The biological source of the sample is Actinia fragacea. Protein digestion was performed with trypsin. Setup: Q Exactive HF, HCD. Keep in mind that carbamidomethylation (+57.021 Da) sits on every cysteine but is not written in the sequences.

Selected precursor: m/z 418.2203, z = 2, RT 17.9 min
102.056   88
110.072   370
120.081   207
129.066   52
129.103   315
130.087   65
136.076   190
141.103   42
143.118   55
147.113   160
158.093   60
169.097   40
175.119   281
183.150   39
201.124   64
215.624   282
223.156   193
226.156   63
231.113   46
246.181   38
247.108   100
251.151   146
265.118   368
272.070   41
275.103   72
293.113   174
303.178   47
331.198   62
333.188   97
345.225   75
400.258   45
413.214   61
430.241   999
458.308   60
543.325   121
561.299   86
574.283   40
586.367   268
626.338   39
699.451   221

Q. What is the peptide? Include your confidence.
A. EYIPASR
Probability: 98%

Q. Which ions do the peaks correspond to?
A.
102.056	a1+
136.076	imm Y
141.103	int. PA-CO
158.093	y1-NH3+
169.097	int. PA
175.119	y1+
215.624	y4++
265.118	a2+
275.103	b2-H2O+
293.113	b2+
333.188	y3+
413.214	y4-NH3+
430.241	y4+
543.325	y5+
574.283	b5+
Looks chimeric with: HLQLAVR, charge 2, m/z 418.76; its peaks: b2+ 251.151, y3+ 345.225, y4+ 458.308, y5+ 586.367, y6+ 699.451